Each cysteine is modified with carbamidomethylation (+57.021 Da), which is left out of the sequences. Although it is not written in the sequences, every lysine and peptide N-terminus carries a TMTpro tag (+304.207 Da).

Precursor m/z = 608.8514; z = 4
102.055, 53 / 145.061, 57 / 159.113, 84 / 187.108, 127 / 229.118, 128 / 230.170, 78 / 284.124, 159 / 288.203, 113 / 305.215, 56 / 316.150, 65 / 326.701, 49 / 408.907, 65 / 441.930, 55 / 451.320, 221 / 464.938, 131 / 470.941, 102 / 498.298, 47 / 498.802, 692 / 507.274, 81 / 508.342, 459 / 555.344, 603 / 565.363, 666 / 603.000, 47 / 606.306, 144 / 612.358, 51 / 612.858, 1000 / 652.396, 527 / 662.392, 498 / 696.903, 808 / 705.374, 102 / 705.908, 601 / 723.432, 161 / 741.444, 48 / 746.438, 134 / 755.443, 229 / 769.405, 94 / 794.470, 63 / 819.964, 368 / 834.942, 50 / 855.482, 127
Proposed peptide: SDGKIDVSVEAASGGK
Probability correct: 0.99
Mods: only the fixed ones | Chemical formula: C86[13C]21H181N21[15N]6O35 | Monoisotopic mass: 2431.3740 Da | Intensity explained: 86% | Bonds covered: 13 of 15 | From protein: Dihydrolipoyl dehydrogenase, mitochondrial (Dld, O08749) | Species: Mus musculus | Measured neutral mass: 2431.376 Da
What each peak is: 451.320 (y1) | 508.342 (y2) | 565.363 (y3) | 652.396 (y4) | 326.701 (y4^2) | 723.432 (y5) | 794.470 (y6) | 507.274 (b2) | 498.802 (b4^2) | 555.344 (b5^2) | 612.858 (b6^2) | 662.392 (b7^2) | 705.908 (b8^2) | 755.443 (b9^2) | 819.964 (b10^2) | 855.482 (b11^2) | 696.903 (b8-H2O^2) | 746.438 (b9-H2O^2) | 145.061 (internal SG) | 159.113 (internal VS-CO) | 187.108 (internal VS) | 229.118 (internal ID) | 316.150 (internal SVE) | 102.055 (E immonium) | 305.215 (intact tag)

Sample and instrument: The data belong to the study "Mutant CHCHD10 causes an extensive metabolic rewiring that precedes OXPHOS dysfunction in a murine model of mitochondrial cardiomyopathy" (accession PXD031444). Material from Mus musculus was analysed. Sample conditions: material: heart. Enzymatic digestion was performed using trypsin. The fragmentation method was HCD, and the measurements were made on Orbitrap Fusion Lumos.